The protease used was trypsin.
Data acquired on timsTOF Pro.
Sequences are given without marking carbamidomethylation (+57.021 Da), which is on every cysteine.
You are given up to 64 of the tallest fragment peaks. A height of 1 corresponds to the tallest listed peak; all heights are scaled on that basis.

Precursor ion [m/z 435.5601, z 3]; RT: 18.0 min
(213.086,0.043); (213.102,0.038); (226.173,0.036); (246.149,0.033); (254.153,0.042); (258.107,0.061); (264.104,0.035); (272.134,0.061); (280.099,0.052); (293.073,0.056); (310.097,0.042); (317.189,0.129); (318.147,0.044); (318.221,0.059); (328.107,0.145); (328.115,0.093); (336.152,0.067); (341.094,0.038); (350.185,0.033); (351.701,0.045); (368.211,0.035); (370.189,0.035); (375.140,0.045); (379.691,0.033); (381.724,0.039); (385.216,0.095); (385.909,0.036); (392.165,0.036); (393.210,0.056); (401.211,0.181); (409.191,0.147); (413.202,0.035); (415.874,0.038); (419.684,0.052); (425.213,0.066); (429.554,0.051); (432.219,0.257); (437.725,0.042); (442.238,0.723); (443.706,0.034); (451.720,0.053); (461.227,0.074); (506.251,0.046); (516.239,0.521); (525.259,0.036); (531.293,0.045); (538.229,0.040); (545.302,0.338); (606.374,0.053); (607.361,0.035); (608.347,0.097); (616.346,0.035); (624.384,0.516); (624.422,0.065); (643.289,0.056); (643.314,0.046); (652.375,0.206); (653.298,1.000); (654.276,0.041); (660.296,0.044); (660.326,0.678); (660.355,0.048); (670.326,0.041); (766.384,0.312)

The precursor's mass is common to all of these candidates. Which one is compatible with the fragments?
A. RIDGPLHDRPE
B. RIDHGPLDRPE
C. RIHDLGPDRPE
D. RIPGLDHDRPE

Pick A, RIDGPLHDRPE.

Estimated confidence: 0.99
Marked peaks:
272.134  internal DR
318.147  y5-H2O^2
385.216  b3
401.211  y3
409.191  internal HDR
425.213  b4-NH3
429.554  parent-H2O^3
432.219  y7^2
442.238  b4
451.720  y8-H2O^2
516.239  y4
624.384  a6
652.375  b6
653.298  y5
766.384  y6